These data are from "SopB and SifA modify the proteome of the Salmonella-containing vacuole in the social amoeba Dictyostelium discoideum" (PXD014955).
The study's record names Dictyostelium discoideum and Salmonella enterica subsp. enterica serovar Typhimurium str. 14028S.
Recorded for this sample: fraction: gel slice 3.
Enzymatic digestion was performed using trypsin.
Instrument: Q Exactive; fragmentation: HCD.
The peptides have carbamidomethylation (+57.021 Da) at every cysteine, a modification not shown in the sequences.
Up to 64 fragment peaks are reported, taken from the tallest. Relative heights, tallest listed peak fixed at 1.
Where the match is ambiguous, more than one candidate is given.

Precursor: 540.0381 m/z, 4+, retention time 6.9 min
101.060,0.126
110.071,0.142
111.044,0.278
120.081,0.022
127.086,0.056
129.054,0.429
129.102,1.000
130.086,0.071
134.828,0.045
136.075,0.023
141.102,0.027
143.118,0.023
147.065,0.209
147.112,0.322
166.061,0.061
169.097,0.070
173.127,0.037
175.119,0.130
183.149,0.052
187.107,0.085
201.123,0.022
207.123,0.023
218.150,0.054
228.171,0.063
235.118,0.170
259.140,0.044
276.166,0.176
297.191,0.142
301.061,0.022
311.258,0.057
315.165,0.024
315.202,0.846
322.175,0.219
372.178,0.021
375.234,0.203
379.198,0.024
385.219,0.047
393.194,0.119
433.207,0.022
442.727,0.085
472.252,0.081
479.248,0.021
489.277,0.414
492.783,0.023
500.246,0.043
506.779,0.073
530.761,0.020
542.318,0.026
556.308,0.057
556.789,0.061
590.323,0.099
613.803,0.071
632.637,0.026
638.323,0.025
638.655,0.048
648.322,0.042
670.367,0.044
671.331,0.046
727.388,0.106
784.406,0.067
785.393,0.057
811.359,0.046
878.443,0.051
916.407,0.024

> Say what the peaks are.
175.119 y_1, 276.166 y_2, 375.234 y_3, 489.277 y_4, 590.323 y_5, 228.171 b_2, 506.779 b_8++, 556.308 b_9++, 670.367 b_11++, 727.388 b_12++, 784.406 b_13++, 259.140 y_2-NH3, 472.252 y_4-NH3, 916.407 y_8-NH3, 315.165 TNV internal, 372.178 PHH internal, 648.322 PHHYI internal, 110.071 Imm-H, 136.075 Imm-Y

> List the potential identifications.
VKPHHYIHVLDNNTNVTR
Confidence: almost certain, 98%